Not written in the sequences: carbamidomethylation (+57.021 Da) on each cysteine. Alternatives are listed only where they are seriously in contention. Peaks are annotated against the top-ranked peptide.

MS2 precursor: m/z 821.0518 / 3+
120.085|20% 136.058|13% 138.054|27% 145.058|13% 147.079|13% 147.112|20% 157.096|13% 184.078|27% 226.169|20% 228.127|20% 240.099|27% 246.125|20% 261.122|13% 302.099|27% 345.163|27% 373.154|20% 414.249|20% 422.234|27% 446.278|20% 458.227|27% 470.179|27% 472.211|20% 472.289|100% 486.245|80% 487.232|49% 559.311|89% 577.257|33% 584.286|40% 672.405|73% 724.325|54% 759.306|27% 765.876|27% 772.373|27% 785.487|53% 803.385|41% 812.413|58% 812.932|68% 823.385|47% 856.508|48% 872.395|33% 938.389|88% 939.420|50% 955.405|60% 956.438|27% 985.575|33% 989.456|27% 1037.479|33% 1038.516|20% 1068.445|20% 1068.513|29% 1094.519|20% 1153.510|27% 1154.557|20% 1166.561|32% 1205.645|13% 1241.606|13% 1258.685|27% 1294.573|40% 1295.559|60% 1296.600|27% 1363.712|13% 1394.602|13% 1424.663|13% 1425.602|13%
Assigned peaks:
147.11 → y(1) +K
577.26 → y(5)
724.33 → y(6) +F
823.39 → y(7) +V
1037.48 → y(9) +VD
1294.57 → y(11) +EQ
373.15 → b(4)
486.25 → b(5) +I
955.41 → b(10)
1068.51 → b(11) +L
1296.60 → b(13) +VE
1424.66 → b(14) +Q
302.10 → int. DDA
Best candidate: M(+15.99)GPAIPDAGELVEQVDVFDDAEK
Probability: 0.99
PTMs: oxidation on M1; Precursor error: -1.2 ppm; Share of listed intensity explained: 23%; Cleavages seen: 11 of 22; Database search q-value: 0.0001; Observed mass: 2460.134 Da; Stretches of unproven order: M1-A4, P6-E10, V15-D16, D19-E22

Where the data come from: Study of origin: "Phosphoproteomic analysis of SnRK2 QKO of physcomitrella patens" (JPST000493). Sample details: organism: Physcomitrella patens. The enzyme used for digestion was trypsin. Data were collected on TripleTOF 5600.